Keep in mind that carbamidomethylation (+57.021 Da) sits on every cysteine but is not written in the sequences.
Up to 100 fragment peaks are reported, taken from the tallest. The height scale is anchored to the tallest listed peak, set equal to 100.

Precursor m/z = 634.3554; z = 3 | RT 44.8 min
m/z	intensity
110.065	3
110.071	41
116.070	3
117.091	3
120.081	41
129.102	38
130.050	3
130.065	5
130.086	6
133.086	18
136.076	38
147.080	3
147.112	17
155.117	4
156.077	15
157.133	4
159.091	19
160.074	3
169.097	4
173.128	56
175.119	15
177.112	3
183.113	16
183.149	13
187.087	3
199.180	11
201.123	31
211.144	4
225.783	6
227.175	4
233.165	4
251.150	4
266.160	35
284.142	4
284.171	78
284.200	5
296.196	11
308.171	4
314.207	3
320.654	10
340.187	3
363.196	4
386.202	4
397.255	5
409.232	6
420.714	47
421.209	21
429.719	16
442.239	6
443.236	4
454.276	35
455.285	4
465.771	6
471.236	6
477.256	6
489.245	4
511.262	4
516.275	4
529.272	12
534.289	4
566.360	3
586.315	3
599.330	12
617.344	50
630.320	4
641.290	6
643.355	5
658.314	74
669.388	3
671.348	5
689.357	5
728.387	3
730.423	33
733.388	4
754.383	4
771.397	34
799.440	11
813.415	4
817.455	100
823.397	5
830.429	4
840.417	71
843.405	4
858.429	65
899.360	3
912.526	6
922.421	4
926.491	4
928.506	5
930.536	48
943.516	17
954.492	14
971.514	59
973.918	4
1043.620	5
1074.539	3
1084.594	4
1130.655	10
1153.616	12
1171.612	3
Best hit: (carb)-RELSELSLLSLYGIHK 0.99
Mods: carbamylation on the N-terminus; Chemical formula: C85H141N23O26; Matched intensity: 82%; Cleavages seen: 13 of 15; Protein: Prostatic acid phosphatase (ACP3, P15309); Residues whose order the peaks leave open: R1-L3
Interpreted peaks:
- y7, 817.455
- y2, 284.171
- b5, 658.314
- b7-H2O, 840.417
- b7, 858.429
- b8, 971.514
- internal LS-CO, 173.128
- y5, 617.344
- y8, 930.536
- b7-H2O++, 420.714
- imm. H, 110.071
- imm. Y, 136.076
- y1-H2O, 129.102
- y4, 454.276
- y2-H2O, 266.160
- b6, 771.397
- y6, 730.423
- internal LS, 201.123
- b7-NH3++, 421.209
- y1, 147.112
- a8, 943.516
- internal LS-H2O, 183.113
- b7++, 429.719
- b2-H2O++, 156.077
- b8-NH3, 954.492
- b4, 529.272
- b10-H2O, 1153.616
- internal LSL-H2O, 296.196
- internal LL-CO, 199.180
- y7-H2O, 799.440
- b5-H2O++, 320.654
- y10, 1130.655
- y7++, 409.232
- internal YGIH, 471.236
- y1-NH3, 130.086
- y8-H2O, 912.526
- y8++, 465.771
- b8-H2O++, 477.256
- b5-NH3, 641.290
- b3, 442.239
- y3, 397.255
- y9, 1043.620
- internal IH, 251.150
- internal GIH, 308.171
- b4-H2O, 511.262
- b6++, 386.202
- a7, 830.429
- internal LL, 227.175
- b9-NH3++, 534.289
- a5, 630.320
- b9, 1084.594
- b10++, 586.315
- internal LSL, 314.207

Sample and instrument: Organism: Homo sapiens. Experimental condition: material: urine; clinical group: healthy; extract: protein fraction (ultrafiltration retentate, digested); fraction: fraction 6; method: LC-MS/MS, Q Exactive. The fragments were produced by HCD.